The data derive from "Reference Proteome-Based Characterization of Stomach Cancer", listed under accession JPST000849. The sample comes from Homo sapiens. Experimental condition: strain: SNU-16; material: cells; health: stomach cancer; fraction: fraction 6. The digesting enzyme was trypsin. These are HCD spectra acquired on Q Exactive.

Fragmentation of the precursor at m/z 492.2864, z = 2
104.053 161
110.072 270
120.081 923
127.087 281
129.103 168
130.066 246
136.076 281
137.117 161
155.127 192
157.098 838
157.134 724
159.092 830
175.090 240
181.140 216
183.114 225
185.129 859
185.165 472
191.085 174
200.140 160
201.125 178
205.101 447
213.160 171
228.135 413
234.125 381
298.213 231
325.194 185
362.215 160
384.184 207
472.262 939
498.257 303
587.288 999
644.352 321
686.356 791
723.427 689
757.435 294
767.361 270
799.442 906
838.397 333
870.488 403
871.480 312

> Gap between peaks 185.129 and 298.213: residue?
The difference is 113.084, which corresponds to leucine or isoleucine (L/I), residue mass 113.084.

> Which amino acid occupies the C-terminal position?
Arginine, written R.

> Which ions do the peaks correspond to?
y1 (181.140) | y3 (325.194) | y4 (472.262) | y5 (587.288) | y6 (686.356) | y7 (799.442) | b2 (185.129) | b3 (298.213) | a2 (157.134) | internal-LV-28 (185.165) | internal-LV (213.160) | F immonium (120.081)

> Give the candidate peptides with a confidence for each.
* LALVDFGSR[Label:13C(6)]: 0.99

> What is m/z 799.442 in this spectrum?
The peak at m/z 799.442 is the ion y7, which here means the last 7 residues (LVDFGSR), charge 1+.